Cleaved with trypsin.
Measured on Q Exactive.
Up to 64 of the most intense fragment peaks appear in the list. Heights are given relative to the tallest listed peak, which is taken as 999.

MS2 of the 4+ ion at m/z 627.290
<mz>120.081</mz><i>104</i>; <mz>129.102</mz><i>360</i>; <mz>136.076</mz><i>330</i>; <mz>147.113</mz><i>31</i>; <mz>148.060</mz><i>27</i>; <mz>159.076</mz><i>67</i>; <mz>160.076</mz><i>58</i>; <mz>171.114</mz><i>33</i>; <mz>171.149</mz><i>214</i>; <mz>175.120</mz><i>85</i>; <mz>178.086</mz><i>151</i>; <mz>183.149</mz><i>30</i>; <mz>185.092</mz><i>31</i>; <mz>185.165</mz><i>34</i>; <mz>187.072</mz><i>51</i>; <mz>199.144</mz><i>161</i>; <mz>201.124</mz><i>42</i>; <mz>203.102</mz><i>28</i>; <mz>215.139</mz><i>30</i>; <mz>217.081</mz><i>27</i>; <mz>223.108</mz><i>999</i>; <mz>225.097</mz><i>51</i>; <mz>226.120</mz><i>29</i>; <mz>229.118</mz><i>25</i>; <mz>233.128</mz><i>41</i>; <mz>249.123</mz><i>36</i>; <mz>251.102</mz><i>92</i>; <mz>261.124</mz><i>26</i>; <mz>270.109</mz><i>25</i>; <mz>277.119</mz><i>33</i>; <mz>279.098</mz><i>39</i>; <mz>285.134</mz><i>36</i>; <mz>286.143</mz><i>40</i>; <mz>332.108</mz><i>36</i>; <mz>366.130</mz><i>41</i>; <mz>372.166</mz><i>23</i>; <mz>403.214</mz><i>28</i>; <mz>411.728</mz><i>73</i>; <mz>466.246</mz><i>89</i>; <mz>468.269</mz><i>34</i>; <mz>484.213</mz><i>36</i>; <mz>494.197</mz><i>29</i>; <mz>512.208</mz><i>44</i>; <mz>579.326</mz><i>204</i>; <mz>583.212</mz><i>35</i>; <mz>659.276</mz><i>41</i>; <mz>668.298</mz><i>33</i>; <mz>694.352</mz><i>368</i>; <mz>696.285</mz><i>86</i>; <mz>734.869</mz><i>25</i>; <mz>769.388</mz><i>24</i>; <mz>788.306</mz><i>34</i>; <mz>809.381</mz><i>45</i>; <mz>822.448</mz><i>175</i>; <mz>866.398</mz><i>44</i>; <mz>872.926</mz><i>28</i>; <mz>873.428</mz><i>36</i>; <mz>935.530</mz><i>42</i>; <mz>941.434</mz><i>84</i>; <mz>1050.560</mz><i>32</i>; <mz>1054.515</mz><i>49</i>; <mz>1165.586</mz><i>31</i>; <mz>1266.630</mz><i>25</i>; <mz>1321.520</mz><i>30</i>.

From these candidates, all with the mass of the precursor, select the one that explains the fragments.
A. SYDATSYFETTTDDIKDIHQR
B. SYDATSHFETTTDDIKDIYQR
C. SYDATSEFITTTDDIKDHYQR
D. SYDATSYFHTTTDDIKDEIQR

Candidate B.

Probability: 99%
Ion assignments: y1+ at 175.12, y3+ at 466.25, y4+ at 579.33, y5+ at 694.35, y6+ at 822.45, y6++ at 411.73, y7+ at 935.53, y7++ at 468.27, y8+ at 1050.56, y9+ at 1165.59, y10+ at 1266.63, y12++ at 734.87, y14++ at 872.93, b2+ at 251.10, b3+ at 366.13, y6-NH3++ at 403.21, a2+ at 223.11, int DA-CO at 159.08, int TT-H2O at 185.09, int DA at 187.07, int DI-CO at 201.12, int TT at 203.10, int TD at 217.08, int SH at 225.10, int DI at 229.12, int FE-CO at 249.12, int FE at 277.12, int YD at 279.10, int HF at 285.13, int TDD at 332.11, int SHF at 372.17, F immonium at 120.08, Y immonium at 136.08, y14++ iso1 at 873.43